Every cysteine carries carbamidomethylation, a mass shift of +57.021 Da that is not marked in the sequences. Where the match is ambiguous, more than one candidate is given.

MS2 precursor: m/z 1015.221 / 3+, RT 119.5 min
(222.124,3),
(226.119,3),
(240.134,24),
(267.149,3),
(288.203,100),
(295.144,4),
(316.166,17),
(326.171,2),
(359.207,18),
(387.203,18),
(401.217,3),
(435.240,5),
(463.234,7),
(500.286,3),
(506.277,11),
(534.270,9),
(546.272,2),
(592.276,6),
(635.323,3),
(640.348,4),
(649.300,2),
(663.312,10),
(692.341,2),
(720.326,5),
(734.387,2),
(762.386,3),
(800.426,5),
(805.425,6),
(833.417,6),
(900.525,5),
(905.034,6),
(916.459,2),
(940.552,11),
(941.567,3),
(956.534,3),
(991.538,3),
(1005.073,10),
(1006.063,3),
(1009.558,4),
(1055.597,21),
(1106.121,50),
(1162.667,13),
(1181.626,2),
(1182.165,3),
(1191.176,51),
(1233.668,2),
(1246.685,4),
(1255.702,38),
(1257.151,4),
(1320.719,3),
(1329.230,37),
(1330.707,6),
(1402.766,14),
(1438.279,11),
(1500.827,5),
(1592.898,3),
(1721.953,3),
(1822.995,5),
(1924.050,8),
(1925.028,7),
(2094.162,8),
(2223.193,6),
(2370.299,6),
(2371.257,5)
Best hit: APAFFEGLTTEAALTLLVLERPSGGVDIR [confident, 99%]
Modified residues: none; Explained intensity: 82%; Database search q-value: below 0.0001; Observed mass: 3042.641 Da; Residues the ladder does not order: A13-E20, P22-D27, I28-R29
Interpreted peaks:
- 288.203: y2
- 1191.176: y23(2+)
- 1106.121: y21(2+)
- 1255.702: y24(2+)
- 1329.230: y25(2+)
- 240.134: b3
- 1055.597: y20(2+)
- 387.203: b4
- 359.207: a4
- 316.166: int PAF
- 1402.766: y26(2+)
- 1162.667: y22(2+)
- 940.552: y18(2+)
- 506.277: a5
- 1438.279: y27(2+)
- 663.312: b6
- 1005.073: y19(2+)
- 534.270: b5
- 463.234: int PAFF
- 805.425: a8
- 905.034: y17(2+)
- 592.276: int PAFFE
- 833.417: b8
- 800.426: y8
- 295.144: int FF
- 1246.685: y24-H2O(2+)
- 267.149: int FF-CO
- 1320.719: y25-NH3(2+)
- 635.323: a6
- 956.534: y9
- 1182.165: y23-H2O(2+)
- 222.124: b3-H2O
- 991.538: y28(3+)
- 1181.626: y11-NH3
- 649.300: int PAFFEG
- 916.459: b9-H2O

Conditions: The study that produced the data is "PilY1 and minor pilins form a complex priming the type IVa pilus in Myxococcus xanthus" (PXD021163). This one is from Myxococcus xanthus DK 1622. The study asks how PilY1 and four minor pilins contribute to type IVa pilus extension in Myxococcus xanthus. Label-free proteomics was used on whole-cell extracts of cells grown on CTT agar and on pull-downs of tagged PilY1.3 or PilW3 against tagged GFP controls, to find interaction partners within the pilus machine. The sample: strain: DK1622 derivative. The peptides result from digestion with trypsin. Mass spectrometer: Q Exactive.